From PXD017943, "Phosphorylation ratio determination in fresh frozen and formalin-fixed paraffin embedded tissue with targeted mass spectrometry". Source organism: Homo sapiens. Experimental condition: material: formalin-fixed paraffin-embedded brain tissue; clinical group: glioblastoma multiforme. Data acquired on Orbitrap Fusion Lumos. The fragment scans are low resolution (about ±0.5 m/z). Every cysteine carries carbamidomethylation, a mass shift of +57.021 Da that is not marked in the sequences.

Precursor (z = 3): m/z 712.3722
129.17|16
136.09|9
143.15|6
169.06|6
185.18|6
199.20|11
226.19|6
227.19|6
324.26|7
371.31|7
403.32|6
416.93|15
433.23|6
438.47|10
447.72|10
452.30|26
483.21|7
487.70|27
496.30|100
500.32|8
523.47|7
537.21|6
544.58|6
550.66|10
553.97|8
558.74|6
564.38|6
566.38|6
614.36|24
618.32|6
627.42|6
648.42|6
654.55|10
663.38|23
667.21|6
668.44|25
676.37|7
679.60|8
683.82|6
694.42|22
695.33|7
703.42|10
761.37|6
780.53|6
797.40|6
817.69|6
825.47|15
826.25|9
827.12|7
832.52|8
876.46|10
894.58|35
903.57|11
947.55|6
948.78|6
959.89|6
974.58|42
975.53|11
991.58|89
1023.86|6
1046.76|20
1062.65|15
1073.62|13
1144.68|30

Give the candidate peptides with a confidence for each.
  VRPGS[Phospho]ALAAAVAPPEPAEPVR (99%)

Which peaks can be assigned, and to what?
371.31  y_3
500.32  y_4
668.44  y_6
797.40  y_7
894.58  y_8
447.72  y_8^2
991.58  y_9
496.30  y_9^2
1062.65  y_10
648.42  b_6
761.37  b_7
832.52  b_8
416.93  b_8^2
903.57  b_9
452.30  b_9^2
974.58  b_10
487.70  b_10^2
1073.62  b_11
1144.68  b_12
663.38  b_7-98
403.32  b_9-98^2
1046.76  b_12-98
876.46  y_8-18 or b_10-98
975.53  b_10 M+1